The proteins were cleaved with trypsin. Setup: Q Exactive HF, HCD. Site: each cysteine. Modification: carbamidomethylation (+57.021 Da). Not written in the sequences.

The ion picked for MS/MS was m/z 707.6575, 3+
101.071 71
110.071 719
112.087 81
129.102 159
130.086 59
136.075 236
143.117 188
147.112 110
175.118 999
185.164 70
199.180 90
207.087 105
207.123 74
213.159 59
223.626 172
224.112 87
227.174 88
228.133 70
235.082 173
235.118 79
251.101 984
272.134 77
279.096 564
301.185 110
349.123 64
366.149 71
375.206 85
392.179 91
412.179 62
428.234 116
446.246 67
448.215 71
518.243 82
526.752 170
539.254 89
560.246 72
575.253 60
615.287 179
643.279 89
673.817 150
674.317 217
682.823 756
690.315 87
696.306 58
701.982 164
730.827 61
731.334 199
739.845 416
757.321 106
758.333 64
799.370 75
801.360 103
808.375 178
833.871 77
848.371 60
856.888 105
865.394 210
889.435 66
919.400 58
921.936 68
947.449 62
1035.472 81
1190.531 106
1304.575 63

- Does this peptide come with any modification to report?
  The answer is no.

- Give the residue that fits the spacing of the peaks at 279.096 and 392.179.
  They sit 113.083 apart, and that matches leucine or isoleucine (L/I) (residue mass 113.084).

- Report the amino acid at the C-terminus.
  R (arginine).

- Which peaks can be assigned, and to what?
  {"175.118": "y1+ +R", "446.246": "y3+ +RD", "223.626": "y3++", "526.752": "y8++", "682.823": "y11++ +PTN", "739.845": "y12++ +N", "808.375": "y13++ +H", "865.394": "y14++ +N", "921.936": "y15++ +L", "279.096": "b2+ +DY", "392.179": "b3+ +L", "643.279": "b5+ +NH", "757.321": "b6+ +N", "272.134": "y2-H2O+", "428.234": "y3-H2O+", "615.287": "y5-NH3+", "801.360": "y6-NH3+", "1035.472": "y8-NH3+", "518.243": "y8-NH3++", "673.817": "y11-H2O++", "674.317": "y11-NH3++", "731.334": "y12-NH3++", "799.370": "y13-H2O++", "856.888": "y14-NH3++", "575.253": "b10-NH3++", "251.101": "a2+", "701.982": "parent-NH3+++", "207.123": "int(PH-CO)", "228.133": "int(LN)", "235.118": "int(PH)", "366.149": "int(NHN)", "110.071": "imm. H", "112.087": "imm. R-NH3", "136.075": "imm. Y"}

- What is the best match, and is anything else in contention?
  DYLNHNPTNPHWADRDR (near certain, 99%)

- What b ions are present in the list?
  b2, b3, b5 and b6.

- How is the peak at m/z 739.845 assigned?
  m/z 739.845 is identified as y12++, representing the last 12 residues (NPTNPHWADRDR), charge 2+.

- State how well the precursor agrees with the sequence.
  The calculated m/z equals 707.6597; accordingly, the error equals -3.1 ppm.